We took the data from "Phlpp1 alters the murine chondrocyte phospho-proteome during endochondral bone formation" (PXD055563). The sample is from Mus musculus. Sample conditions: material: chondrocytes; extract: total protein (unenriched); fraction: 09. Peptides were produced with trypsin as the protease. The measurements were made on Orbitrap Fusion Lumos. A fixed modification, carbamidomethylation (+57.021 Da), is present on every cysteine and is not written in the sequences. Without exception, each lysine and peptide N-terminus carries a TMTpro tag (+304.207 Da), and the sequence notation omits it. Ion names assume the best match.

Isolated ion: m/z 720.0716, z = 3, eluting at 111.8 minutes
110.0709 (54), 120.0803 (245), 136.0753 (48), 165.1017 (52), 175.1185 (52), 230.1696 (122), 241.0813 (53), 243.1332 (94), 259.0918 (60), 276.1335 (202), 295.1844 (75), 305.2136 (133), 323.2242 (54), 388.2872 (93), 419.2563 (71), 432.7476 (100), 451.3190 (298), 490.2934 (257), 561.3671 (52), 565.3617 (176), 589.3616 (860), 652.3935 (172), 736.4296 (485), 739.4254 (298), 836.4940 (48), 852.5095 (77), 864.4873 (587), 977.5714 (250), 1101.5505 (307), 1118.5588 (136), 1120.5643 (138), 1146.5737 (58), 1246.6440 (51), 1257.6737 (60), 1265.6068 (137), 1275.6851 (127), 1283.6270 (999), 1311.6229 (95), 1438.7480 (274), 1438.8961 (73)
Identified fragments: y1 +K at 451.3190 | y2 +N at 565.3617 | y3 +S at 652.3935 | y4 +S at 739.4254 | y5 +L at 852.5095 | b1 +N at 419.2563 | b2 +A at 490.2934 | b3 +V at 589.3616 | b4 +F at 736.4296 | b5 +Q at 864.4873 | b6 +L at 977.5714 | a3 at 561.3671 | a5 at 836.4940 | int. EE-H2O at 241.0813 | int. LE at 243.1332 | int. EE at 259.0918 | int. FQ at 276.1335 | imm. F at 120.0803 | whole tag at 305.2136
Suggested sequence: NAVFQLEEALSSNK (confidence 0.99)
Formula: C83[13C]14H158N20[15N]4O30 | Calculated mass: 2157.1927 Da | Explained intensity: 59% | Bonds covered: 11 of 13 | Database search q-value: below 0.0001 | Protein: Ubiquitin-like modifier-activating enzyme 6 (Uba6, Q8C7R4) | Location: 823-836 | Taxon: Mus musculus | Residues whose order the peaks leave open: E7-A9